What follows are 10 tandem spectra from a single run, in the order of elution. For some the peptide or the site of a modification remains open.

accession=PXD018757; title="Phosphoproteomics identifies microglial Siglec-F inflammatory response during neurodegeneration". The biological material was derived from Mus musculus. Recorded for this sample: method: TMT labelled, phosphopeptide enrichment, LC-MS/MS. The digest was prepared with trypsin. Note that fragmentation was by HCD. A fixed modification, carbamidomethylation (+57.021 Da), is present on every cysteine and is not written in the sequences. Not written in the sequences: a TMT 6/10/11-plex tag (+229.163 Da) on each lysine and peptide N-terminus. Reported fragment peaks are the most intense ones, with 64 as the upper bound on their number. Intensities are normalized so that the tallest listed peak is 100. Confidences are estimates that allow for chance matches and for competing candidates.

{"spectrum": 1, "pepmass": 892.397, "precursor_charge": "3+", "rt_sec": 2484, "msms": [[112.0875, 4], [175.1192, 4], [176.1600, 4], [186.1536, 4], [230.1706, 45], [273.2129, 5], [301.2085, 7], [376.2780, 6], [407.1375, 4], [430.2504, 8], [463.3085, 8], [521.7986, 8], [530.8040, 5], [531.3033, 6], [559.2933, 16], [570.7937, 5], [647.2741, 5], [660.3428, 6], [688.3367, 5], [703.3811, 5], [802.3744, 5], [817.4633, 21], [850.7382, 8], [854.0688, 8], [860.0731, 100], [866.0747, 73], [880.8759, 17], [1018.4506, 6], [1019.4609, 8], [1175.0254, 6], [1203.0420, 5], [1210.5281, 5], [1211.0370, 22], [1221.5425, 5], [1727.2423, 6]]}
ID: AEEEGGSEEEGSDRS[+79.9663]PQESK
Confidence: fairly confident
Observed mass: 2674.169 Da
What each peak is: 376.2780 y1 | 463.3085 y2 | 817.4633 y5 | 301.2085 b1 | 430.2504 b2 | 559.2933 b3 | 688.3367 b4 | 802.3744 b6 | 1018.4506 b8 | 703.3811 y4-NH3 | 521.7986 y7-H3PO4(2+) | 880.8759 b15-H3PO4(2+) | 273.2129 a1 | 531.3033 a3 | 660.3428 a4 | 112.0875 imm(R-NH3) | 230.1706 whole tag

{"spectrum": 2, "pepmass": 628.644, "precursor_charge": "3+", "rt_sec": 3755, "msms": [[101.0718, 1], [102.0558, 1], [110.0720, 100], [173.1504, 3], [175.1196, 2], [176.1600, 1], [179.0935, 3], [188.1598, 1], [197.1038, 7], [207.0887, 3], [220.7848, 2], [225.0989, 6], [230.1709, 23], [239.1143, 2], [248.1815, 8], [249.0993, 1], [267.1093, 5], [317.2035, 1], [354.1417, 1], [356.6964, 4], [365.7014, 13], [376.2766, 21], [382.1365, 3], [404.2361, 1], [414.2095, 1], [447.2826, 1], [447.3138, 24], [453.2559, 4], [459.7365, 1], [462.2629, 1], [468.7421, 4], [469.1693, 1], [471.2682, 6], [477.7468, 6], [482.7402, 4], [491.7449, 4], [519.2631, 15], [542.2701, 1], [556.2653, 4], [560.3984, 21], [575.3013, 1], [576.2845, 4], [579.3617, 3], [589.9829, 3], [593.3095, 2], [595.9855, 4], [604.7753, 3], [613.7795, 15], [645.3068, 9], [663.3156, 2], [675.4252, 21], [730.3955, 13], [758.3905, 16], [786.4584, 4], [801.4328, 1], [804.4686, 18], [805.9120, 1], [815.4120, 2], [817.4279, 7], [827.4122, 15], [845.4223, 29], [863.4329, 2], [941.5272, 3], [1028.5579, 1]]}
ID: SSDGS[+79.9663]LSHEDLAK
Confidence: leaning
Competing matches: SSDGSLS[+79.9663]HEDLAK (doubtful)
The doubt is over which residue is modified.
Observed mass: 1882.910 Da
What each peak is (first sequence): 376.2766 y1 | 447.3138 y2 | 560.3984 y3 | 675.4252 y4 | 804.4686 y5 | 941.5272 y6 | 471.2682 y6(2+) | 1028.5579 y7 | 317.2035 b1 | 404.2361 b2 | 519.2631 b3 | 576.2845 b4 | 786.4584 y5-H2O | 462.2629 y6-H2O(2+) | 645.3068 b5-H3PO4 | 758.3905 b6-H3PO4 | 845.4223 b7-H3PO4 | 491.7449 b8-H3PO4(2+) | 556.2653 b9-H3PO4(2+) | 613.7795 b10-H3PO4(2+) | 595.9855 precursor-H3PO4(3+) | 197.1038 internal SH-CO | 207.0887 internal SH-H2O | 225.0989 internal SH | 239.1143 internal HE-CO | 249.0993 internal HE-H2O | 267.1093 internal HE | 354.1417 internal SHE | 382.1365 internal HED | 469.1693 internal SHED | 102.0558 imm(E) | 110.0720 imm(H) | 230.1709 whole tag

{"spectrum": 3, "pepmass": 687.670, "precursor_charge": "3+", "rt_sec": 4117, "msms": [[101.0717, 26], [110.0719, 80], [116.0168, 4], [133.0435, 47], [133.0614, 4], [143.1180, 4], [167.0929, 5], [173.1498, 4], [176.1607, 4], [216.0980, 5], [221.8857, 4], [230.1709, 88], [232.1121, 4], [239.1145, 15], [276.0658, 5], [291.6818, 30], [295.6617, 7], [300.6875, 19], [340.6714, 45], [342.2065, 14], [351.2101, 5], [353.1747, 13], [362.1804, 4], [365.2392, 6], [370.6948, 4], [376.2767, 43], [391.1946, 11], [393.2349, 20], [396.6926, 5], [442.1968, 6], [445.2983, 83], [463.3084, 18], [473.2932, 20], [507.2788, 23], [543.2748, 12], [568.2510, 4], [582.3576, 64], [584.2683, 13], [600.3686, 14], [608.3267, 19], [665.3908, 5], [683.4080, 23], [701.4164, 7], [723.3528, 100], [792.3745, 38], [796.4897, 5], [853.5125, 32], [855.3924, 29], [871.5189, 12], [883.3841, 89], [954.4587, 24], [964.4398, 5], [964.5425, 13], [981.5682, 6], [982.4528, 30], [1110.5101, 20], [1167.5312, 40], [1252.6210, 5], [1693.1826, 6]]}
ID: YNTDCVQGLTHS[+79.9663]K
Confidence: confident
Observed mass: 2059.988 Da
What each peak is: 376.2767 y1 | 543.2748 y2 | 340.6714 y3(2+) | 391.1946 y4(2+) | 393.2349 b1 | 507.2788 b2 | 608.3267 b3 | 723.3528 b4 | 883.3841 b5 | 982.4528 b6 | 1110.5101 b7 | 1167.5312 b8 | 445.2983 y2-H3PO4 | 582.3576 y3-H3PO4 | 291.6818 y3-H3PO4(2+) | 683.4080 y4-H3PO4 | 342.2065 y4-H3PO4(2+) | 796.4897 y5-H3PO4 | 853.5125 y6-H3PO4 | 981.5682 y7-H3PO4 | 964.4398 b6-H2O | 365.2392 a1 | 855.3924 a5 | 954.4587 a6 | 216.0980 internal NT | 239.1145 internal TH | 276.0658 internal DC | 101.0717 imm(Q) | 110.0719 imm(H) | 133.0435 imm(C(cam)) | 230.1709 whole tag

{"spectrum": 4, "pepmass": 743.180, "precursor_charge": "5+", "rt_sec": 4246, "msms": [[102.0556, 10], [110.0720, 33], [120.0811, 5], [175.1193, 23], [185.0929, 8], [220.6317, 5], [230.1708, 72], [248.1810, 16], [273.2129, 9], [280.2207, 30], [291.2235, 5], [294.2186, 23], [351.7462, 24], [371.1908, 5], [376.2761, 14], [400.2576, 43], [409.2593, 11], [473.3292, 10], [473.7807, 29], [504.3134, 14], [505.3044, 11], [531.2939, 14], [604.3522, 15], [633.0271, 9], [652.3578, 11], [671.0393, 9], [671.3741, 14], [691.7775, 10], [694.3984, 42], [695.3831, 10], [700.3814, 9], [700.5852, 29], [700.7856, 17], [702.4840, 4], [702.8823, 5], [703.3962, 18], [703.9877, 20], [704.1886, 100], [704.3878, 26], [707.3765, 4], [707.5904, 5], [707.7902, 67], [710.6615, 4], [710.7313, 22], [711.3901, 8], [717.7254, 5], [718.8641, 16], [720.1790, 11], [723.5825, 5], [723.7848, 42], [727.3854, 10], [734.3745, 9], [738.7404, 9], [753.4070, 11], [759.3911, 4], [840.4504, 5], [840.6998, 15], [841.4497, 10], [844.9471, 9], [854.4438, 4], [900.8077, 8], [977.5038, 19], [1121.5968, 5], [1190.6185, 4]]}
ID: KPDGVKESTES[+79.9663]S[+79.9663]NTTIEDEDVKAR
Confidence: doubtful
Competing matches: KPDGVKES[+79.9663]TESS[+79.9663]NTTIEDEDVKAR (doubtful); KPDGVKES[+79.9663]TES[+79.9663]SNTTIEDEDVKAR (doubtful); KPDGVKEST[+79.9663]ESS[+79.9663]NTTIEDEDVKAR (doubtful)
The doubt is over which residue is modified.
Observed mass: 3710.864 Da
What each peak is (first sequence): 175.1193 y1 | 702.4840 y4 | 351.7462 y4(2+) | 409.2593 y5(2+) | 473.7807 y6(2+) | 531.2939 y7(2+) | 1190.6185 y8 | 652.3578 y9(2+) | 702.8823 y10(2+) | 753.4070 y11(2+) | 294.2186 b1(2+) | 400.2576 b3(2+) | 723.5825 precursor-H3PO4(5+) | 102.0556 imm(E) | 230.1708 whole tag

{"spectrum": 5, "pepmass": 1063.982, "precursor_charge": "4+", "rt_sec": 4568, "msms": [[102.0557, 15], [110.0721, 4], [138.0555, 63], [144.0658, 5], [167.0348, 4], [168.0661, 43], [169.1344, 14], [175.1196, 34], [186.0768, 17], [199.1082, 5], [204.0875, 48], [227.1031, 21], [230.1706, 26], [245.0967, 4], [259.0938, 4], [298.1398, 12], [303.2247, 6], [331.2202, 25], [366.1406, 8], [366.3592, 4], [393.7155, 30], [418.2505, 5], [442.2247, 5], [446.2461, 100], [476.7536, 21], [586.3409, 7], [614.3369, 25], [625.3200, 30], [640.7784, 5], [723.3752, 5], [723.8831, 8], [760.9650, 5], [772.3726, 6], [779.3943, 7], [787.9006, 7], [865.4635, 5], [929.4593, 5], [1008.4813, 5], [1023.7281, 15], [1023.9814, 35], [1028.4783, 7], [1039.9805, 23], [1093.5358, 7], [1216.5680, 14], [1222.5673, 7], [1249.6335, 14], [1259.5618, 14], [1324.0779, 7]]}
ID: TDPAPM[+15.9949]APPPRGEEEEEEEEDEPVPEAPS[+79.9663]PTQERR
Confidence: fairly confident
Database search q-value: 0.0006
Observed mass: 4251.899 Da
What each peak is: 175.1196 y1 | 393.7155 y6(2+) | 772.3726 y13(2+) | 331.2202 b1 | 446.2461 b2 | 614.3369 b4 | 929.4593 b7 | 1039.9805 b17(2+) | 476.7536 y8-H3PO4(2+) | 1249.6335 y11-H3PO4 | 625.3200 y11-H3PO4(2+) | 723.3752 y13-H3PO4(2+) | 787.9006 y14-H3PO4(2+) | 865.4635 b7-CH4SO | 303.2247 a1 | 418.2505 a2 | 586.3409 a4 | 199.1082 internal PT | 227.1031 internal EP | 245.0967 internal PM[+15.9949] | 259.0938 internal EE | 298.1398 internal PEA | 102.0557 imm(E) | 230.1706 whole tag | 723.8831 y13-H3PO4(2+)+i

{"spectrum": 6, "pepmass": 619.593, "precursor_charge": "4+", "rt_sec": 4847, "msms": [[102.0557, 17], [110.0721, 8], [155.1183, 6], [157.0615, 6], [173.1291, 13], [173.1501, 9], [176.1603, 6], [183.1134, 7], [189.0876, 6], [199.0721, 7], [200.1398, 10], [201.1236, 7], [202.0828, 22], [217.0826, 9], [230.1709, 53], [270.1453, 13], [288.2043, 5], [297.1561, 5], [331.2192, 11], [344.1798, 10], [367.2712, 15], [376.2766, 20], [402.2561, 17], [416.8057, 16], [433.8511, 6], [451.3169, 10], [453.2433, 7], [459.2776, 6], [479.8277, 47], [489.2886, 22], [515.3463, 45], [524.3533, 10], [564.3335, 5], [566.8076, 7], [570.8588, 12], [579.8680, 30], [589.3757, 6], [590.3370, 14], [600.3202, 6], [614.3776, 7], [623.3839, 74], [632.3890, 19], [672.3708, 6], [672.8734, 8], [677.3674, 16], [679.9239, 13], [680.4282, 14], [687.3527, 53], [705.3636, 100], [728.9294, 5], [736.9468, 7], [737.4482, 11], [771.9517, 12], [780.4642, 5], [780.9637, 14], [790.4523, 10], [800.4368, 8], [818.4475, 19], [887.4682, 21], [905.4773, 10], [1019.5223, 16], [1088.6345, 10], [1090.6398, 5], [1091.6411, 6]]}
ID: TASESISNLSEAGS[+79.9663]VKK
Confidence: confident
Observed mass: 2474.343 Da
What each peak is: 376.2766 y1 | 367.2712 y2(2+) | 416.8057 y3(2+) | 564.3335 y6(2+) | 672.3708 y8(2+) | 331.2192 b1 | 402.2561 b2 | 489.2886 b3 | 705.3636 b5 | 818.4475 b6 | 905.4773 b7 | 1019.5223 b8 | 451.3169 y4-H3PO4(2+) | 479.8277 y5-H3PO4(2+) | 515.3463 y6-H3PO4(2+) | 579.8680 y7-H3PO4(2+) | 623.3839 y8-H3PO4(2+) | 679.9239 y9-H3PO4(2+) | 736.9468 y10-H3PO4(2+) | 780.4642 y11-H3PO4(2+) | 600.3202 b4-H2O | 687.3527 b5-H2O | 800.4368 b6-H2O | 887.4682 b7-H2O | 677.3674 a5 | 790.4523 a6 | 173.1291 internal SI-CO | 183.1134 internal SI-H2O | 189.0876 internal SE-CO | 199.0721 internal SE-H2O | 201.1236 internal SI | 202.0828 internal SN | 217.0826 internal SE | 102.0557 imm(E) | 230.1709 whole tag | 672.8734 y8(2+)+i | 680.4282 y9-H3PO4(2+)+i | 737.4482 y10-H3PO4(2+)+i

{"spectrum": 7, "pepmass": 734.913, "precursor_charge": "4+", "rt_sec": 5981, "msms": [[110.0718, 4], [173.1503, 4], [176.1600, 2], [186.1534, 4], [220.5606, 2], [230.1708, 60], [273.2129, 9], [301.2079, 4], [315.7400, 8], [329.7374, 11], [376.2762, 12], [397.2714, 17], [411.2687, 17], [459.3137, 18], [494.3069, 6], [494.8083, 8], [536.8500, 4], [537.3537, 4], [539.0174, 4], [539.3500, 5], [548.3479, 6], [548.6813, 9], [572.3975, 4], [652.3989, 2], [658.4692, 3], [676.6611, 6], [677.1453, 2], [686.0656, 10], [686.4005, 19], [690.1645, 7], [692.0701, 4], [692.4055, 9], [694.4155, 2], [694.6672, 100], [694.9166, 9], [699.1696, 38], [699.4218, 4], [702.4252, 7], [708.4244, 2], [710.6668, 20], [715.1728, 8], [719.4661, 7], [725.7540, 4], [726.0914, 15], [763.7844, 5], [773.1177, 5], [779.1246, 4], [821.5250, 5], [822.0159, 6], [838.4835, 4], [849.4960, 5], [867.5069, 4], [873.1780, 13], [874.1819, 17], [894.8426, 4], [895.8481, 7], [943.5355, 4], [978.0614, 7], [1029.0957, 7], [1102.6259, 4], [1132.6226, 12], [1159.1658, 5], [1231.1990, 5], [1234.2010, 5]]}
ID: AKYPS[+79.9663]LGQKPGGSDFLM[+15.9949]K
Confidence: fairly confident
Observed mass: 2935.623 Da
What each peak is: 376.2762 y1 | 301.2079 b1 | 658.4692 b2 | 329.7374 b2(2+) | 821.5250 b3 | 411.2687 b3(2+) | 459.3137 y2-CH4SO | 572.3975 y3-CH4SO | 719.4661 y4-CH4SO | 1132.6226 y9-CH4SO | 494.3069 b5-H3PO4(2+) | 822.0159 b9-H3PO4(2+) | 273.2129 a1 | 230.1708 whole tag

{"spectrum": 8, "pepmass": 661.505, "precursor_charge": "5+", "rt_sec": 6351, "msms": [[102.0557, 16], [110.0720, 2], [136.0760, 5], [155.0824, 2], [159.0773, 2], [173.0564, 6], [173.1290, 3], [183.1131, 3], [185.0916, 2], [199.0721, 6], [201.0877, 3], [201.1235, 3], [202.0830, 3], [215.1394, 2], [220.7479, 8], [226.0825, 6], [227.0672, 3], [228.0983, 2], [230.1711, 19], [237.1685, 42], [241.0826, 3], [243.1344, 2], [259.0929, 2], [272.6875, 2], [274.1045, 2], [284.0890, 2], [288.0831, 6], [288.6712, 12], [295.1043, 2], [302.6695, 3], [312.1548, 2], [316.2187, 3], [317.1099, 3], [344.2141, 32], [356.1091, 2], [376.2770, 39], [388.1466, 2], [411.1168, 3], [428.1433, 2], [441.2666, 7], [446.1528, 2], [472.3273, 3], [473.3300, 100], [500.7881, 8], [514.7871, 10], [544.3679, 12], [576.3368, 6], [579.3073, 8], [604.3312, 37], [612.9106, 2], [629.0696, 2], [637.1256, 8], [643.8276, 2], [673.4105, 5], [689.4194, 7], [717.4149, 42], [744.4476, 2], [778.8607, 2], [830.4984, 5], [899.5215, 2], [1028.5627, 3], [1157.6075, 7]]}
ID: NPYLLS[+79.9663]EEEDGDGDASIENSDAEAPK
Confidence: confident
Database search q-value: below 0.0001
Observed mass: 3302.489 Da
What each peak is: 376.2770 y1 | 473.3300 y2 | 237.1685 y2(2+) | 544.3679 y3 | 272.6875 y3(2+) | 673.4105 y4 | 744.4476 y5 | 344.2141 b1 | 441.2666 b2 | 604.3312 b3 | 717.4149 b4 | 830.4984 b5 | 899.5215 b6-H3PO4 | 1028.5627 b7-H3PO4 | 1157.6075 b8-H3PO4 | 316.2187 a1 | 576.3368 a3 | 689.4194 a4 | 159.0773 internal AS | 173.0564 internal DG | 173.1290 internal SI-CO | 183.1131 internal SI-H2O | 201.0877 internal AE | 201.1235 internal SI | 202.0830 internal NS | 215.1394 internal IE-CO | 241.0826 internal EE-H2O | 243.1344 internal IE | 259.0929 internal EE | 274.1045 internal DAS | 288.0831 internal DGD | 317.1099 internal NSD | 388.1466 internal NSDA | 446.1528 internal ENSD | 102.0557 imm(E) | 136.0760 imm(Y) | 230.1711 whole tag

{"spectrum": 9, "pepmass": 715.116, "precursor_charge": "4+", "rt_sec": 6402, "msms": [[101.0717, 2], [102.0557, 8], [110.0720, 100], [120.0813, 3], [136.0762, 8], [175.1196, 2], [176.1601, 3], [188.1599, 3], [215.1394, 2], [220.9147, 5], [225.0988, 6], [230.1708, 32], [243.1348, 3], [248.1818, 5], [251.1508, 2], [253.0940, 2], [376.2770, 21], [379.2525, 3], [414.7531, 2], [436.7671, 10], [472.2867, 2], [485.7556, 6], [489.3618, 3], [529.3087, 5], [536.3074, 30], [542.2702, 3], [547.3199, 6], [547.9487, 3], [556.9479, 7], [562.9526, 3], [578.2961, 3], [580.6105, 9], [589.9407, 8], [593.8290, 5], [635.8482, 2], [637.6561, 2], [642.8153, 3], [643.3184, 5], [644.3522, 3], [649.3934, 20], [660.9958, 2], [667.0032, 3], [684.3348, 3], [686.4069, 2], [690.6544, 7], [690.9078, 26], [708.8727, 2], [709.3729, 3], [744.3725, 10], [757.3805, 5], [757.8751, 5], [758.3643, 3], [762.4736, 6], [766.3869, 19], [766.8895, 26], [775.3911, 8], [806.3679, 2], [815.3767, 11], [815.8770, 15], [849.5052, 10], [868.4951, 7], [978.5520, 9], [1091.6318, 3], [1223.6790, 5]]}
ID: KTS[+79.9663]DANETEDHLESLICK
Confidence: tentative
Competing matches: KT[+79.9663]SDANETEDHLESLICK (tentative)
The doubt is over which residue is modified.
Observed mass: 2856.435 Da
What each peak is (first sequence): 376.2770 y1 | 536.3074 y2 | 649.3934 y3 | 762.4736 y4 | 849.5052 y5 | 978.5520 y6 | 1091.6318 y7 | 485.7556 b4(2+) | 578.2961 b6(2+) | 642.8153 b7(2+) | 815.3767 b10(2+) | 379.2525 b3-H3PO4(2+) | 436.7671 b4-H3PO4(2+) | 472.2867 b5-H3PO4(2+) | 529.3087 b6-H3PO4(2+) | 593.8290 b7-H3PO4(2+) | 644.3522 b8-H3PO4(2+) | 684.3348 b8-H2O(2+) | 708.8727 b9-H3PO4(2+) | 766.3869 b10-H3PO4(2+) | 806.3679 b10-H2O(2+) | 215.1394 internal LE-CO | 225.0988 internal DH-CO | 243.1348 internal LE | 251.1508 internal HL | 253.0940 internal DH | 102.0557 imm(E) | 110.0720 imm(H) | 230.1708 whole tag | 709.3729 b9-H3PO4(2+)+i | 766.8895 b10-H3PO4(2+)+i | 815.8770 b10(2+)+i

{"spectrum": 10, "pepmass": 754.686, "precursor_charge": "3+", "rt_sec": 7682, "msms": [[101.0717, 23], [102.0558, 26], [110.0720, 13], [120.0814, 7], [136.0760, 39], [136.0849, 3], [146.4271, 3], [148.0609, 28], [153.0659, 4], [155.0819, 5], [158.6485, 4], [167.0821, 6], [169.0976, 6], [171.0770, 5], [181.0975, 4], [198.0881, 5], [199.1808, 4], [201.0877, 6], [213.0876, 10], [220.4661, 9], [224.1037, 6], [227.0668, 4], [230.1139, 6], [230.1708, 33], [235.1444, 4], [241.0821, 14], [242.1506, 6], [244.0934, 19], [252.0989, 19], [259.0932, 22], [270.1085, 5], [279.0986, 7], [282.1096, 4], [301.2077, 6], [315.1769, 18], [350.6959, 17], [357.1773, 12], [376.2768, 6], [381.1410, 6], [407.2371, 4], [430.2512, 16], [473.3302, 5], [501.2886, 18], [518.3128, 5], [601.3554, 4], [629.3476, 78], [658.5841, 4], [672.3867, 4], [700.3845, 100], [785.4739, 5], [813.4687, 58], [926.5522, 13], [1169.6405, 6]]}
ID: AEAQALLQDYVSTQS[+79.9663]AEE
Confidence: tentative
Competing matches: AEAQALLQDYVS[+79.9663]TQSAEE (doubtful); AEAQALLQDYVST[+79.9663]QSAEE (doubtful); AEAQALLQDY[+79.9663]VSTQSAEE (doubtful)
The doubt is over which residue is modified.
Observed mass: 2261.036 Da
What each peak is (first sequence): 148.0609 y1 | 301.2077 b1 | 430.2512 b2 | 501.2886 b3 | 629.3476 b4 | 700.3845 b5 | 813.4687 b6 | 926.5522 b7 | 1169.6405 b9 | 259.0932 y2-H2O | 601.3554 a4 | 672.3867 a5 | 785.4739 a6 | 201.0877 internal EA | 230.1139 internal TQ | 242.1506 internal LQ | 244.0934 internal QD | 279.0986 internal DY | 357.1773 internal LQD | 101.0717 imm(Q) | 102.0558 imm(E) | 136.0760 imm(Y) | 230.1708 whole tag